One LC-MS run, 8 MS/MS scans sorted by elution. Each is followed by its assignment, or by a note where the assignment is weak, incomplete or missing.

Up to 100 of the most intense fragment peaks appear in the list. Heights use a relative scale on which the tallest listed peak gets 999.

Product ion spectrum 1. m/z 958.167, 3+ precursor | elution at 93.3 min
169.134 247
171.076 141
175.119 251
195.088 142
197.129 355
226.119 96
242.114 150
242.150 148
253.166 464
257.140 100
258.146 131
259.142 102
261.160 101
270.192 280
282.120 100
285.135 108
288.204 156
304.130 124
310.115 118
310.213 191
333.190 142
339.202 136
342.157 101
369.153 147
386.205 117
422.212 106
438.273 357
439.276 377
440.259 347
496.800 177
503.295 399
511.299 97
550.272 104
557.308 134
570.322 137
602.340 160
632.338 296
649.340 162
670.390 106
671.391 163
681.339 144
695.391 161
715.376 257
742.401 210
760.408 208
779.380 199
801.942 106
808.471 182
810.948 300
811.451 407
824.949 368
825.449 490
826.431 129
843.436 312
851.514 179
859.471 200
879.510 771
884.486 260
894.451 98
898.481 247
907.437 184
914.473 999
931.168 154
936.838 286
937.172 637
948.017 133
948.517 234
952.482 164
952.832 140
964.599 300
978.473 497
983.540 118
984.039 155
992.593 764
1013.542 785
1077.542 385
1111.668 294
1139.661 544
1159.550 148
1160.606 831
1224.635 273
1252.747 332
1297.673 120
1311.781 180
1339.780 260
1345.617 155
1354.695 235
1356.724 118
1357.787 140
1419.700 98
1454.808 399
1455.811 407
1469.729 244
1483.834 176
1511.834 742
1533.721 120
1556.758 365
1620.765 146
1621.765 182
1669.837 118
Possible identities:
#1 LRPGSPSLALFLSN(deam)GHFVAQM(ox)EGLGTR [0.98]
Elemental formula: C127H202N36O38S | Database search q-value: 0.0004 | Protein: Laminin subunit alpha-5 (LAMA5, O15230)
Peak identities: y9-64 (914.473), y11-64 (1160.606), y10-64 (1013.542), b9 (879.510), b10 (992.593), b15 (1511.834), precursor-64(3+) 13C (937.172), b11 (1139.661), y9 (978.473), b16(2+) 13C (825.449), b2-17 (253.166), b14 13C (1455.811), y5 (503.295), b14 (1454.808), y10 (1077.542), b16(2+) (824.949), y15-64 (1556.758), b9(2+) (440.259), b12 (1252.747), y8-64 (843.436), a10 (964.599), y6 (632.338), a11 (1111.668), precursor-64(3+) (936.838), b2 (270.192), b13 (1339.780), y7-64 (715.376), y1 (175.119), b17(2+) (898.481), y14-64 (1469.729), y13-64 (1354.695), b18(2+) 13C (948.517), y7 (779.380), y8 (907.437), b8 (808.471), y15 13C (1621.765), a13 (1311.781), a9 (851.514), b10(2+) (496.800), a15 (1483.834), y12-64(2+) (649.340), b7 (695.391), b19(2+) 13C (984.039), int. PGS (242.114), y15 (1620.765), y12(2+) (681.339), y3 (333.190), b18(2+) (948.017), y14 (1533.721), y12-64 (1297.673), b19(2+) (983.540), int. N(deam)GH (310.115), y16-64 (1669.837), b13(2+) (670.390), y2-17 (259.142), int. GHF (342.157), b5 (511.299)

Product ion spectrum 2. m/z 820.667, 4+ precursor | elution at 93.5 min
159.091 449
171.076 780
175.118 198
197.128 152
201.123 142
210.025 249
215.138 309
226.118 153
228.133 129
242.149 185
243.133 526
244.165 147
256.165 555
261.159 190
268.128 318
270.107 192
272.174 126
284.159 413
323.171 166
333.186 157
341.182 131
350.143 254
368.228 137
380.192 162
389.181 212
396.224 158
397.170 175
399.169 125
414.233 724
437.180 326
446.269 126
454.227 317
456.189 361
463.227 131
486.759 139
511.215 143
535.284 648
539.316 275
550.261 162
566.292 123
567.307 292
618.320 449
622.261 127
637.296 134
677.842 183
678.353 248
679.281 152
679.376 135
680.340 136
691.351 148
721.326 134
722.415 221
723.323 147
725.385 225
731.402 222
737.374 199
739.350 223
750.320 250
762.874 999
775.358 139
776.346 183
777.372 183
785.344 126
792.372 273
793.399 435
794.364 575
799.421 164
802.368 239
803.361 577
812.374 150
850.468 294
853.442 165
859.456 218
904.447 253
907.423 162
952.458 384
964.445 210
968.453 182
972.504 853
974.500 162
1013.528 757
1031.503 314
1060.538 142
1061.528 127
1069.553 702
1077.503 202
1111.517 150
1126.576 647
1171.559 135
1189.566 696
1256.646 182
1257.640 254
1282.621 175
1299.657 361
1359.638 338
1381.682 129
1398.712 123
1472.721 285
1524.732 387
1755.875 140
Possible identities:
#1 GP(ox)IGAPGIGGP(ox)PGEP(ox)GLP(ox)GIP(ox)GPMGPP(ox)GAIGFP(ox)GPK [0.60]
#2 GP(ox)IGAPGIGGPP(ox)GEP(ox)GLP(ox)GIPGPM(ox)GPP(ox)GAIGFP(ox)GPK [0.10]
#3 something unlisted [0.30]
The doubt is over which residue is modified.
Peak identities for the leading candidate: y16(2+) (762.874), y10 (972.504), b2 (171.076), y4 (414.233), y11 (1069.553), b14 (1189.566), y11(2+) (535.284), y12 (1126.576), a3 (256.165), y6 (618.320), b10 (793.399), b3 (284.159), y16 (1524.732), int. P(ox)GPMG (456.189), b16 (1359.638), int. GP(ox)P (268.128), int. P(ox)GLP(ox)G (454.227), int. P(ox)GLP(ox)GI (567.307), b17 (1472.721), y13 (1257.640), y19(2+) (904.447), y7 (731.402), y9 (859.456), int. IGA (242.149), y14(2+) (677.842), int. P(ox)PGE (397.170), b4-18 (323.171), y4-18 (396.224), int. GAP (226.118), y2 (244.165), b13 (1060.538), b20 (1755.875), y10(2+) (486.759), b14-18 (1171.559), b8 (679.376), b4 (341.182), int. GIG (228.133), int. P(ox)GPM (399.169), b7 (566.292)

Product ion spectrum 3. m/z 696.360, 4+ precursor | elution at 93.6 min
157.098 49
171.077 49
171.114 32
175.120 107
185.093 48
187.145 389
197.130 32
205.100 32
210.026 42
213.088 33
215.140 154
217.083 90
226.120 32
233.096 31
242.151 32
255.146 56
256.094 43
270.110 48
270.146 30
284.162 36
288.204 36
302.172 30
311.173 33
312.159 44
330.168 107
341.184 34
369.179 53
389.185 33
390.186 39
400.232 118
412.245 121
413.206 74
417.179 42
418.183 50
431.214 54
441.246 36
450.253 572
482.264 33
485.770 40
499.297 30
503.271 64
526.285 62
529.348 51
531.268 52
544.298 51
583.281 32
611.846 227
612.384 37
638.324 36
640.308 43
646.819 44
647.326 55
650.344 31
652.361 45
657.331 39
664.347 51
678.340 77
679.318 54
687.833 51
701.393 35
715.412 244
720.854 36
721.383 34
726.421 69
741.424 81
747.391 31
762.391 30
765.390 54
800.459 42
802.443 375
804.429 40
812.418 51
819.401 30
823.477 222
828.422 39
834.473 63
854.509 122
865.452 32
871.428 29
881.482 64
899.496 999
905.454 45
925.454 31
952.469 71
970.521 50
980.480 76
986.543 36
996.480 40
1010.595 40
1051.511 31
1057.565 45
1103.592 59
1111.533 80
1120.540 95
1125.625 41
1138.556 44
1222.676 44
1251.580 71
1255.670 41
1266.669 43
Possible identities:
#1 TLSELMSQTGHLGLAN(deam)ASAPSGEQLLR [0.80]
#2 TLSELMSQTGHLGLANASAPSGEQLLR isolated at M+1 [0.05]
#3 something unlisted [0.15]
The extra dalton could be deamidation or an isotope peak.
Protein: Laminin subunit alpha-5 (LAMA5, O15230)
Peak identities for the leading candidate: y8 (899.496), y8(2+) (450.253), a2 (187.145), y7 (802.443), y6 (715.412), b2 (215.140), y1 (175.120), int. LSE (330.168), int. SE (217.083), b13(2+) (678.340), b4-18 (413.206), y8-18 (881.482), b5-18 (526.285), b4 (431.214), y4 (529.348), b5 (544.298), int. PS-28 (157.098), int. PS (185.093), y10 (1057.565), int. LSE-18 (312.159), y9(2+) (485.770), b6-18 (657.331), y8-18(2+) (441.246), y2 (288.204), b3-18 (284.162), int. LG (171.114), int. QL (242.151), b2-18 (197.130), b3 (302.172), b16-17(2+) (819.401)

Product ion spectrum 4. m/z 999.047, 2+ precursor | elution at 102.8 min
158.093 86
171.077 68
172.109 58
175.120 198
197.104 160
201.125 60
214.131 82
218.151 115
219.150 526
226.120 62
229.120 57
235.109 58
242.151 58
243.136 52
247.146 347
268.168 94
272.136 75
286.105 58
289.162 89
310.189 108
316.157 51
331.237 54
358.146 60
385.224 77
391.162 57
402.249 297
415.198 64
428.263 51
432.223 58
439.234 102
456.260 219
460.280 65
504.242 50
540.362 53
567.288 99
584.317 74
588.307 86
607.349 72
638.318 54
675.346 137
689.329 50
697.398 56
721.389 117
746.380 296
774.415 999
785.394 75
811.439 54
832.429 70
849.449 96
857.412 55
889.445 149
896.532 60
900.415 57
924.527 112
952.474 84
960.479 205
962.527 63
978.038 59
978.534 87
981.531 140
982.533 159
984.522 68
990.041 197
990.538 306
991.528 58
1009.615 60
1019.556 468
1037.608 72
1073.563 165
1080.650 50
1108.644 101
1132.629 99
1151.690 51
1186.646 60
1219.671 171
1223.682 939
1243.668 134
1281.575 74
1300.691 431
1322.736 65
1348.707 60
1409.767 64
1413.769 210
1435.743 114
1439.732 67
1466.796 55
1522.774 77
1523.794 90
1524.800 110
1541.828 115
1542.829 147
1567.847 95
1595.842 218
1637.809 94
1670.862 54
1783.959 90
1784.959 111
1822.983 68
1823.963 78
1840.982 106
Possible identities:
#1 GRLEQLGGLLAN(deam)VSGELGGR [0.99]
Elemental formula: C84H145N27O29 | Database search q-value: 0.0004 | Protein: EMILIN-1 (EMILIN1, Q9Y6C2)
Peak identities: y8 (774.415), b12 (1223.682), y14 (1300.691), precursor-17(2+) (990.538), y4 (402.249), b4 (456.260), b16 (1595.842), y15 (1413.769), y10 (960.479), y1 (175.120), precursor-18(2+) (990.041), y11 (1073.563), b2-17 (197.104), y9 (889.445), y16 13C (1542.829), y7 (675.346), y13 (1243.668), y16 (1541.828), b9 (924.527), y18 13C (1784.959), y16-17 (1524.800), b3-17 (310.189), b4-17 (439.234), b11 (1108.644), b5-17 (567.288), a16 (1567.847), y18 (1783.959), y16-18 (1523.794), y3 (289.162), y6 (588.307), y1-17 (158.093), b2 (214.131), y4-17 (385.224), y3-17 (272.136), b5 (584.317), b10 (1037.608), b19 (1822.983), b13 (1322.736), b14 (1409.767), a10 (1009.615), a9 (896.532), y12 (1186.646), int. QL (242.151), b6 (697.398), b15 (1466.796), b8 (811.439), y17 (1670.862), int. LE (243.136), a4 (428.263), a11 (1080.650)

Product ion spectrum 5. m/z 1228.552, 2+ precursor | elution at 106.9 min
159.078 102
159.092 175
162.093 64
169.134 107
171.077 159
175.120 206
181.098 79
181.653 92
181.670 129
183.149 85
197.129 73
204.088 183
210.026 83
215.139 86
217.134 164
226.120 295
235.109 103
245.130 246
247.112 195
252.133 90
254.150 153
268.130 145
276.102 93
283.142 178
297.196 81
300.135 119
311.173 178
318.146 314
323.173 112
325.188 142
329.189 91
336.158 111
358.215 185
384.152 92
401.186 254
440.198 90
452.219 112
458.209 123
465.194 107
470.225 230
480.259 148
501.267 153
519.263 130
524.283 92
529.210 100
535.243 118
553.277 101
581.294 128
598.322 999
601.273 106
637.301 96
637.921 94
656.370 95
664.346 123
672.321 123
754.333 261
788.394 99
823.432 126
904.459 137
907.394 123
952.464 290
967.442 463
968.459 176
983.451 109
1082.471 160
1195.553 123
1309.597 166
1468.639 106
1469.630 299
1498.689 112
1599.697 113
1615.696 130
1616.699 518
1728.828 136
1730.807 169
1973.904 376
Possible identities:
#1 FSTM(ox)PFLFC(cam)NIN(deam)NVC(cam)NFASR [0.95]
Elemental formula: C108H158N28O32S3 | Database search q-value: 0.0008 | Protein: Collagen alpha-1(IV) chain (COL4A1, P02462)
Peak identities: y13 (1616.699), y8 (967.442), y16 (1973.904), b3-18 (318.146), y12 (1469.630), y6 (754.333), y1 (175.120), int. PFL (358.215), y11 (1309.597), y9 (1082.471), y4 (480.259), y10 (1195.553), b3 (336.158), b2 (235.109)

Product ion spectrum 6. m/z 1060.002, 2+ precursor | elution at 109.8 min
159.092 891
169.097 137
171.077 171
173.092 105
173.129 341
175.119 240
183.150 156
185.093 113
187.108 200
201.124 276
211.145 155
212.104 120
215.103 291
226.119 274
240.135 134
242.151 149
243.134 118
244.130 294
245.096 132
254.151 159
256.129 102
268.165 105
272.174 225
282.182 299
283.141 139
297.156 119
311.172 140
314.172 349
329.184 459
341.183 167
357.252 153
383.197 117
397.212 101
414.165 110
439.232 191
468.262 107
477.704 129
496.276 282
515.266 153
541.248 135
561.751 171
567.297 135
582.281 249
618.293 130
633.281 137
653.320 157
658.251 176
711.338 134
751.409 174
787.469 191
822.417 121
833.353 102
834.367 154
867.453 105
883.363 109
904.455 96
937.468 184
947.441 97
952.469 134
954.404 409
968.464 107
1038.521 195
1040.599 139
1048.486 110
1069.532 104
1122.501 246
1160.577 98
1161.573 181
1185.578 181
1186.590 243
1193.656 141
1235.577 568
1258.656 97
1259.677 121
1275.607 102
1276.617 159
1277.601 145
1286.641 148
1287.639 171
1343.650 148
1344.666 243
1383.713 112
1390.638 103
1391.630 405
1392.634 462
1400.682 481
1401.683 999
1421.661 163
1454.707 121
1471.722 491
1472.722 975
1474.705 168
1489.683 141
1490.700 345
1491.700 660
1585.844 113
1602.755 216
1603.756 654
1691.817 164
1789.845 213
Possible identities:
#1 SLQWMAGGTFTGEALQ(deam)YTR isolated at M+1 [0.90]
Elemental formula: C94H140N24O30S | Protein: Collagen alpha-1(VI) chain (COL6A1, P12109)
Peak identities: y13 (1401.683), y14 (1472.722), Imm-W (159.092), y15 (1603.756), b3 (329.184), int. EAL (314.172), a2 (173.129), b2 (201.124), y12 (1344.666), y10 (1186.590), y1 (175.119), y16 (1789.845), y3 (439.232), y11 (1287.639), b4 (515.266), b3-18 (311.172), y14-18 (1454.707)

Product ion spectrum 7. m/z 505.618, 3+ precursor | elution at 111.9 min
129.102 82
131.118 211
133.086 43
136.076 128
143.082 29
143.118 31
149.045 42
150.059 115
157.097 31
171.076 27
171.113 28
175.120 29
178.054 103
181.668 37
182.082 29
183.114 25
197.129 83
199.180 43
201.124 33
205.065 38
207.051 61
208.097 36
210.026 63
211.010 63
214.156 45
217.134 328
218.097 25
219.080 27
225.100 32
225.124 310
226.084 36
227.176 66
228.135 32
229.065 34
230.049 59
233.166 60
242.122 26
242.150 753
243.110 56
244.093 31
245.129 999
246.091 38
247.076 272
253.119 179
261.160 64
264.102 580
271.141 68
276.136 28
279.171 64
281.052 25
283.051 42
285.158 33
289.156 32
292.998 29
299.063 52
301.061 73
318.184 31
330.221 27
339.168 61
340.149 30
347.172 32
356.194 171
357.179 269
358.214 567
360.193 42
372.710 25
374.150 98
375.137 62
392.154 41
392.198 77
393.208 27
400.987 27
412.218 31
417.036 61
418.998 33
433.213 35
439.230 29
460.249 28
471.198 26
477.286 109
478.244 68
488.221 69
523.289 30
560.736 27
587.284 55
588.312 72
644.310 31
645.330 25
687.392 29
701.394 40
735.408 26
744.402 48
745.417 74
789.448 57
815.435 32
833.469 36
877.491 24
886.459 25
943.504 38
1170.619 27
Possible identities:
#1 AAQFGLVGAAGLGGLGVG [0.50]
#2 something unlisted [0.50]
Peak identities: b6 (588.312), b3 (271.141), b8 (744.402), b11 (943.504), b9 (815.435), y2-18 (157.097), b2 (143.082), b7 (687.392), b14 (1170.619)

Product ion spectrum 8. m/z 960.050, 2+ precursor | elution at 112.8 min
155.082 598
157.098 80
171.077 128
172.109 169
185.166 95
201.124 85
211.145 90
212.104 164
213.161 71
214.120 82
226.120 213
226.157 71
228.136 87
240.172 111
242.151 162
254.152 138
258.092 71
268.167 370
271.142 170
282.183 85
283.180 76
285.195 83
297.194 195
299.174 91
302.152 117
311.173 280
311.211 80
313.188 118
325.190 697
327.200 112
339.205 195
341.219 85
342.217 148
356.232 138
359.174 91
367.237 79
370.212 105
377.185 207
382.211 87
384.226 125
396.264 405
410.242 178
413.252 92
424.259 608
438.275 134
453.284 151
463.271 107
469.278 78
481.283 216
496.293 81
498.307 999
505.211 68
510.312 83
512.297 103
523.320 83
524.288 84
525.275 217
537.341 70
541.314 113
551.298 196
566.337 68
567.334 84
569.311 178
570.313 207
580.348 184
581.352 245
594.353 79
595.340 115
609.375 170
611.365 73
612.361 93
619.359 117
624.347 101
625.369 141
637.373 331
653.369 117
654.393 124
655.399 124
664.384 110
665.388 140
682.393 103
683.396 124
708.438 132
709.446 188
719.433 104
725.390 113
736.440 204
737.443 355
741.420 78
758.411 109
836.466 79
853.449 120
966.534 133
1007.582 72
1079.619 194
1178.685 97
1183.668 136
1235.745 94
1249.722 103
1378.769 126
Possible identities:
#1 VLQSLEAVLIQTVYNTK [0.90]
Elemental formula: C87H147N21O27 | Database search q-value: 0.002 | Protein: Basement membrane-specific heparan sulfate proteoglycan core protein (HSPG2, P98160)
Peak identities: y4 (525.275), y9 (1079.619), b4-18 (410.242), y11(2+) (625.369), y8 (966.534), y12 (1378.769), y7 (853.449), y6 (725.390), y11 (1249.722), y5 (624.347), y10 (1178.685), a2 (185.166), b3 (341.219), b5-18 (523.320), b7 (741.420), b2 (213.161)

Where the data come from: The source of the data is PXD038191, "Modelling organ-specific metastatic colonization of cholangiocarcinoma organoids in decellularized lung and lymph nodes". Taxon: Homo sapiens. Conditions of this sample: material: decellularized lung tissue. The proteins were cleaved with trypsin. Run on Orbitrap Fusion Lumos, fragmented with HCD.